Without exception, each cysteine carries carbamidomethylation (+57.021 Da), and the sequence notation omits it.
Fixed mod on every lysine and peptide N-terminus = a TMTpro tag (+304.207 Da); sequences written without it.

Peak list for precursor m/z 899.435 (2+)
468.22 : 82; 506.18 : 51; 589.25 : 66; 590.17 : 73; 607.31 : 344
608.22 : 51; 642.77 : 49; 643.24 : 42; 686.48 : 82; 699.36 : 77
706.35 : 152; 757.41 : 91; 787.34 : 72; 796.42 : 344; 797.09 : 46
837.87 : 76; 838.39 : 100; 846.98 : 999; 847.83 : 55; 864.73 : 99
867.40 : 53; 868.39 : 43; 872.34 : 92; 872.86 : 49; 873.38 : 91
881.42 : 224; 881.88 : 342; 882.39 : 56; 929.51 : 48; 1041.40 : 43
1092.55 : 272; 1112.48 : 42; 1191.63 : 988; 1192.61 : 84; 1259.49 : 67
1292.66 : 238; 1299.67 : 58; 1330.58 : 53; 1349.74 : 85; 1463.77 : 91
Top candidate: YAFADGYVTGNQTS
Probability: 99%
Chemical formula: C74[13C]7H117N17[15N]2O27; Matched intensity: 52%; Backbone bonds with an ion: 11 of 13; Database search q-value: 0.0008; Protein: Ferric hydroxamate ABC transporter, periplasmic substrate binding protein FhuD (KY5_0692c, A0A291Q1U5)
Identified fragments: 468.22 (b1), 506.18 (y5), 589.25 (y6-H2O), 590.17 (y6-NH3), 607.31 (y6), 608.22 (y6 isotope), 686.48 (b3), 706.35 (y7), 757.41 (b4), 872.34 (b5), 929.51 (b6), 1041.40 (y10), 1092.55 (b7), 1112.48 (y11), 1191.63 (b8), 1192.61 (b8 isotope), 1259.49 (y12), 1292.66 (b9), 1330.58 (y13), 1349.74 (b10), 1463.77 (b11)

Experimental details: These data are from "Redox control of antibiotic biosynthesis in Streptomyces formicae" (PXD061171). Origin (species): Streptomyces formicae. Recorded for this sample: material: whole-cell biomass; medium: SFM agar; time: 5 days growth. Digestion protease: trypsin. Acquisition details: instrument Orbitrap Eclipse, fragmentation CID. The fragment scans are low resolution (about ±0.5 m/z).